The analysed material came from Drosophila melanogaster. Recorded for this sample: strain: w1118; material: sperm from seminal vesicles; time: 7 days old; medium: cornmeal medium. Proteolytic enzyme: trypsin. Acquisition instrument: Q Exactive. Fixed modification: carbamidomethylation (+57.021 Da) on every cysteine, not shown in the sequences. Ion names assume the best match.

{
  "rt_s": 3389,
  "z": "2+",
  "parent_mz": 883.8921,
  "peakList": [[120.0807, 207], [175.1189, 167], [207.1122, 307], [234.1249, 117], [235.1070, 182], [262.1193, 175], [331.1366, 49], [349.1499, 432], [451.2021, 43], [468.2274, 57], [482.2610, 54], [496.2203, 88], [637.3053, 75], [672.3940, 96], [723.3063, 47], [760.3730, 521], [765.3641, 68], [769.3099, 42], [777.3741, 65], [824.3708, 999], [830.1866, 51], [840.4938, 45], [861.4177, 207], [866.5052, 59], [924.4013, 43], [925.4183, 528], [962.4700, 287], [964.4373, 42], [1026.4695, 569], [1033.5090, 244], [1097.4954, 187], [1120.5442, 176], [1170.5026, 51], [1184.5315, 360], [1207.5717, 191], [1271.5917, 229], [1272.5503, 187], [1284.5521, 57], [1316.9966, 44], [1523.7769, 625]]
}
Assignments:
175.12,y1
824.37,y6
925.42,y7
1026.47,y8
1097.50,y9
1184.53,y10
235.11,b2
349.15,b3
496.22,b4
760.37,y6-CH4SO
861.42,y7-CH4SO
962.47,y8-CH4SO
1033.51,y9-CH4SO
1120.54,y10-CH4SO
1207.57,y11-CH4SO
331.14,b3-H2O
723.31,b7-H2O
207.11,a2
234.12,int(FN-CO)
262.12,int(FN)
120.08,immonium F
Call: SFNFSSATTPNM(+15.99)YQR
How sure: 99%
Modified residues: oxidation on M12 | Formula: C76H111N21O26S | Theoretical neutral mass: 1765.7730 Da | Explained intensity: 76% | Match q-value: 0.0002